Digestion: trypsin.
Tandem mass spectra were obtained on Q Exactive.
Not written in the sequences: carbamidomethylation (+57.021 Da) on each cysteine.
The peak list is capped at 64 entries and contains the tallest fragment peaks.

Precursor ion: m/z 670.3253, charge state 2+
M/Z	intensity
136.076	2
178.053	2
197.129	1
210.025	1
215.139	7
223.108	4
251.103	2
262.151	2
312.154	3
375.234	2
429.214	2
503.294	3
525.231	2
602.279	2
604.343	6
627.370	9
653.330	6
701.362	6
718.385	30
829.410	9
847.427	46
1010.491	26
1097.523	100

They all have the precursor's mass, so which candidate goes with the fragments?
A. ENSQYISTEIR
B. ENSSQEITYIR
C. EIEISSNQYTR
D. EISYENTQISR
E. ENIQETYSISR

EISYENTQISR, labeled D. For the b and y ions, the match counts are 0 for A, 0 for B, 1 for C, 8 for D and 2 for E.

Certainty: secure, 99%
Peak identities: y9 1097.523, y7 847.427, y6 718.385, y8 1010.491, y7-H2O 829.410, a2 215.139, y5 604.343, y6-NH3 701.362, internal SY-CO 223.108, b3-H2O 312.154, y4 503.294, y3 375.234, imm(Y) 136.076, y2 262.151, internal SY 251.103